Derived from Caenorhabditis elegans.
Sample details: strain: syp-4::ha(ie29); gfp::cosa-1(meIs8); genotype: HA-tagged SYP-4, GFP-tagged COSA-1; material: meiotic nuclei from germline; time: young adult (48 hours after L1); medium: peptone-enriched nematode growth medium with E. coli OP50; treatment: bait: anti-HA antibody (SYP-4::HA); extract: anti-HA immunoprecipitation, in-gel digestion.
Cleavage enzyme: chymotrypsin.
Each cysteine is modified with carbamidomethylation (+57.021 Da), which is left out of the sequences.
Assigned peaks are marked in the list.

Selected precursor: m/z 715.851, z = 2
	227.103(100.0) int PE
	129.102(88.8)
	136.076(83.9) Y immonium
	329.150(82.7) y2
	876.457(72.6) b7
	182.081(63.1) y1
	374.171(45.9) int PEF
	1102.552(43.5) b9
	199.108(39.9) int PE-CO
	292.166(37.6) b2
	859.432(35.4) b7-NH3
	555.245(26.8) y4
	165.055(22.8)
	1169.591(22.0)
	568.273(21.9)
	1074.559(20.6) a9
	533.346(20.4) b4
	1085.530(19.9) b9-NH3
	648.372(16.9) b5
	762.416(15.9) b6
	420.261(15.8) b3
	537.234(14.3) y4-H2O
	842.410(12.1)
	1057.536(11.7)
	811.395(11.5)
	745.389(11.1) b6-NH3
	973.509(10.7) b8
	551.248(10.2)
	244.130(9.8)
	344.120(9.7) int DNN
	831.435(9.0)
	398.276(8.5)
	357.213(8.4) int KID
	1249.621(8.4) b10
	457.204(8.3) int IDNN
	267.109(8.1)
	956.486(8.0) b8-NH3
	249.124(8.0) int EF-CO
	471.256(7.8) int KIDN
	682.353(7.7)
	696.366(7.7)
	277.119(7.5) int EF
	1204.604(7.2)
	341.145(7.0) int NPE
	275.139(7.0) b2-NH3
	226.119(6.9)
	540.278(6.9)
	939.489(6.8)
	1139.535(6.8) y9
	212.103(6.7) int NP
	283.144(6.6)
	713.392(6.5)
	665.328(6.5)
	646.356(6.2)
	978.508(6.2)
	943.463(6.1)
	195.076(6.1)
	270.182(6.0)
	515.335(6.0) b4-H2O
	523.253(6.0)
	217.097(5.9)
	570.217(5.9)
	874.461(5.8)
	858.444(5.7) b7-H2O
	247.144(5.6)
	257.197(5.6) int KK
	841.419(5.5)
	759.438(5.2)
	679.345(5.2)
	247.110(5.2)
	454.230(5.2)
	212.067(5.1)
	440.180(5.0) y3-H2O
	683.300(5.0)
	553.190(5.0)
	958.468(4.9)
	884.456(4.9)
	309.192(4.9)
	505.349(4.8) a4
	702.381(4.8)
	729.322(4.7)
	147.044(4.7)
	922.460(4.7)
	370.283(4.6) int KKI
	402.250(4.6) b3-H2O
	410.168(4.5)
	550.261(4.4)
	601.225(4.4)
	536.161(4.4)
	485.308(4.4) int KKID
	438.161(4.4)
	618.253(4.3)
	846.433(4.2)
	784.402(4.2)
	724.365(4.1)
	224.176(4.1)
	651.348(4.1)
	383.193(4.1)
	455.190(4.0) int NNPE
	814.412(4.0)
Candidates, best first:
* YKKIDNNPEFY, probability 99%
Mods: none
Theoretical neutral mass: 1429.6878 Da
Intensity explained: 65%
Bonds covered: 9 of 10
Protein match: Acetyl-CoA hydrolase (CELE_ZK1320.9, Q09657)
Location: 313-323
Stretches of unproven order: Y1-K2